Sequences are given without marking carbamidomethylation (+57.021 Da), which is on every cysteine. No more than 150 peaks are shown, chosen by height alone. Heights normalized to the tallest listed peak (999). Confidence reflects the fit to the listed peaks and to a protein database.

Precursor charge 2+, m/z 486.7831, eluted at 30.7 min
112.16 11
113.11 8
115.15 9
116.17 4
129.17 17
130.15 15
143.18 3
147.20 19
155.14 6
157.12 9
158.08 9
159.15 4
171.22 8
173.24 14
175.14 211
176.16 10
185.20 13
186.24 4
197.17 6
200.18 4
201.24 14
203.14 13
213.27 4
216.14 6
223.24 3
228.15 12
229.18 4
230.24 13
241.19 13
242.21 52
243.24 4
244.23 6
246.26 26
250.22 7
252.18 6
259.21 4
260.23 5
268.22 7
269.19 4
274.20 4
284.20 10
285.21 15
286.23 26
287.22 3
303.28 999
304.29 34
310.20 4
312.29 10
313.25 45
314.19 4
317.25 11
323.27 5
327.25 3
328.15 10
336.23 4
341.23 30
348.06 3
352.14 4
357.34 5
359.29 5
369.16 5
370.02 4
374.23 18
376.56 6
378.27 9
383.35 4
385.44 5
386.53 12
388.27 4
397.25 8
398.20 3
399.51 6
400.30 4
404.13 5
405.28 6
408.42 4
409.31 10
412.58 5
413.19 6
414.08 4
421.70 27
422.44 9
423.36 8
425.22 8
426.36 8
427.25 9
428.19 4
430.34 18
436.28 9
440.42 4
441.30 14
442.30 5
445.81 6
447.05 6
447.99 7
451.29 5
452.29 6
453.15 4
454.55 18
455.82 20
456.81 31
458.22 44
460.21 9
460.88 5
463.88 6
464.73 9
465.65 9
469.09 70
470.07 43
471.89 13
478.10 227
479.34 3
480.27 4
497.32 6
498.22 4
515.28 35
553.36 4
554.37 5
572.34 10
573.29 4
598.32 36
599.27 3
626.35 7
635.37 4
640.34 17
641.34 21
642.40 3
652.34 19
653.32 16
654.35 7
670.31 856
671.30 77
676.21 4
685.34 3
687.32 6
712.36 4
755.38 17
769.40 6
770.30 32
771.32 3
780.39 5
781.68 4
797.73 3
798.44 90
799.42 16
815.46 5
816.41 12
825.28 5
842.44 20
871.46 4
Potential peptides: {"LSTRPDKR": "99%"}
Formula: C40H73N15O13
Theoretical neutral mass: 971.5512 Da
Bonds covered: 3 of 7
Fragment assignments: 175.14 y1 +R | 303.28 y2 +K | 515.28 y4 +PD | 458.22 b4 | 670.31 b6 +PD | 798.44 b7 +K | 286.23 y2-NH3 | 842.44 y7-NH3 | 478.10 prec-H2O 2+ | 799.42 b7 13C

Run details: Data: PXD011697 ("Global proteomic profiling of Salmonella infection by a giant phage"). Sampled organism(s): Salmonella phage SPN3US. Digestion of the proteins employed trypsin. Which instrument? Orbitrap Fusion Lumos. Fragment tolerance: 0.5 m/z.